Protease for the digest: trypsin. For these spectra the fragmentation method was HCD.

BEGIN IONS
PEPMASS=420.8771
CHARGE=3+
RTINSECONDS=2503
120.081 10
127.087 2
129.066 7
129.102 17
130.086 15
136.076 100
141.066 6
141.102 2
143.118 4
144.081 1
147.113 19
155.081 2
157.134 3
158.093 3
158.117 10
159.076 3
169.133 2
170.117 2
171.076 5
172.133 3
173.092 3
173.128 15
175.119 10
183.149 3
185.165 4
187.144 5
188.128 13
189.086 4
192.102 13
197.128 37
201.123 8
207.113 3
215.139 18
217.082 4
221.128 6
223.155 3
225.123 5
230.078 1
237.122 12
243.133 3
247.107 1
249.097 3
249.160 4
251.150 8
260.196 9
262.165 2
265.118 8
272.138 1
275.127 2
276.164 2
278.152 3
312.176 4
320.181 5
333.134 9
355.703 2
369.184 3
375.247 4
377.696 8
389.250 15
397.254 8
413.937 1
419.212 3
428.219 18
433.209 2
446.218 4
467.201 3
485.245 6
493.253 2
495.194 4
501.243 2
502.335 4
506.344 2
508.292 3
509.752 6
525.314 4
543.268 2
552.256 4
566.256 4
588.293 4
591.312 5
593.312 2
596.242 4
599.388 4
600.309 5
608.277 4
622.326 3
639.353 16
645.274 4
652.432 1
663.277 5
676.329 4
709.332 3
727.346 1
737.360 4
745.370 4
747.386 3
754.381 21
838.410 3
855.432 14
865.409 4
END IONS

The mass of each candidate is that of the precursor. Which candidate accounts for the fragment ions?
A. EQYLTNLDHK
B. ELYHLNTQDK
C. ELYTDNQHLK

Final answer: C, ELYTDNQHLK. Matching the b and y ions to the spectrum gives 1 for A, 5 for B and 12 for C.

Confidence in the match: 0.99
Fragment ions: 136.076 (imm(Y)); 754.381 (y6); 147.113 (y1); 428.219 (y7²⁺); 215.139 (a2); 129.102 (y1-H2O); 639.353 (y5); 130.086 (y1-NH3); 855.432 (y7); 237.122 (internal-YT-CO); 260.196 (y2); 397.254 (y3); 377.696 (y6²⁺); 251.150 (internal-HL); 265.118 (internal-YT); 509.752 (y8²⁺); 225.123 (b2-H2O); 320.181 (y5²⁺); 525.314 (y4); 189.086 (internal-TD-CO); 737.360 (y6-NH3); 217.082 (internal-TD); 495.194 (internal-DNQH); 622.326 (y5-NH3); 223.155 (internal-HL-CO); 838.410 (y7-NH3); 369.184 (y6-NH3²⁺); 508.292 (y4-NH3); 419.212 (y7-H2O²⁺); 243.133 (b2); 493.253 (internal-NQHL); 501.243 (y8-NH3²⁺); 247.107 (internal-YT-H2O); 230.078 (internal-DN)